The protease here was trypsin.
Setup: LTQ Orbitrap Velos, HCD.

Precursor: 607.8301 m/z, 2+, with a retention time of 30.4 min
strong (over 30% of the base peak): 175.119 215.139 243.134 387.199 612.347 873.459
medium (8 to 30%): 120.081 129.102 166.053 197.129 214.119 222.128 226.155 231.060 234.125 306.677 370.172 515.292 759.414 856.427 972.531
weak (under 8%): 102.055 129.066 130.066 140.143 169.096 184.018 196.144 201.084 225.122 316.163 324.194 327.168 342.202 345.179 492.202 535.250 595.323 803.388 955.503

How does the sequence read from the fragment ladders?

Converting the precursor at m/z 607.8301 (2+) to neutral mass gives 1213.646 Da.

Starting from water plus a proton (19.018), the y series reads from the C-terminus:
y1 175.119: +156.101 = R
y3 387.199: +212.080 = tentatively D + P, order unknown
y4 515.292: +128.093 = K
y5 612.347: +97.055 = P
y6 759.414: +147.067 = F
y7 873.459: +114.045 = N
y8 972.531: +99.072 = V
How far from the last y ion to MH+? 242.12 = tentatively E + L/I, or K + N, order unknown

Here is the b series, read from the N-terminus and starting from a proton (1.007):
b2 243.134: +242.127 = tentatively E + L/I, or K + N, order unknown
b3 342.202: +99.068 = V

That gives [242.127 Da]VNFPK[212.080 Da]R; these steps do not settle the rest.

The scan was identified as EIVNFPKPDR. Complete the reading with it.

EI weighs 242.127, for the gap of 242.127.
PD weighs 212.080, for the gap of 212.080.
Total: 1213.646 Da calculated, 1213.646 Da from the precursor.

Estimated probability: 0.99
Labelled peaks:
mz,ion
102.055,a1
120.081,F immonium
175.119,y1
214.119,int(VN)
215.139,a2
225.122,b2-H2O
226.155,int(PK)
243.134,b2
306.677,y5++
324.194,b3-H2O
342.202,b3
370.172,y3-NH3
387.199,y3
515.292,y4
595.323,y5-NH3
612.347,y5
759.414,y6
856.427,y7-NH3
873.459,y7
955.503,y8-NH3
972.531,y8